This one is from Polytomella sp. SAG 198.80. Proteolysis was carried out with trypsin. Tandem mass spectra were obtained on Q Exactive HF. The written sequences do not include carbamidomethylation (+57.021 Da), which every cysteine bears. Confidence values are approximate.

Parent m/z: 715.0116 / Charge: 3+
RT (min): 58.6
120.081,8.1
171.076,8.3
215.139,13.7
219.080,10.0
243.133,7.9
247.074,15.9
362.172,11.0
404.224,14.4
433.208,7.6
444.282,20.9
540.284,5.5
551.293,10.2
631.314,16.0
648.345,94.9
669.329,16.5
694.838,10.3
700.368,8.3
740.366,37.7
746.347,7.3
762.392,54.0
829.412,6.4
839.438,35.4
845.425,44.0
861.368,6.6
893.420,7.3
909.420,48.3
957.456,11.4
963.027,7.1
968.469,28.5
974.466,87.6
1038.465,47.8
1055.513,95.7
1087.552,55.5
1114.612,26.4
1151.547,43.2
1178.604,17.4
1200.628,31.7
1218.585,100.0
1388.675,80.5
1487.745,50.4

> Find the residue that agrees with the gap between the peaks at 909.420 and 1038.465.
Delta = 129.045; match: glutamate (E) (residue mass 129.043).

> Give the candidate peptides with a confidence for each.
- VFDAVDMTLLEM(ox)NPFTQR | 99%

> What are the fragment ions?
120.081 immonium F; 215.139 int TL; 219.080 int DM-CO; 243.133 int LE; 247.074 int DM; 362.172 b3; 404.224 y3; 433.208 b4; 551.293 y4; 631.314 y5-NH3; 648.345 y5; 762.392 y6; 845.425 y7-CH4SO; 909.420 y7; 974.466 b9-H2O; 1038.465 y8; 1087.552 b10-H2O; 1151.547 y9; 1200.628 y10-CH4SO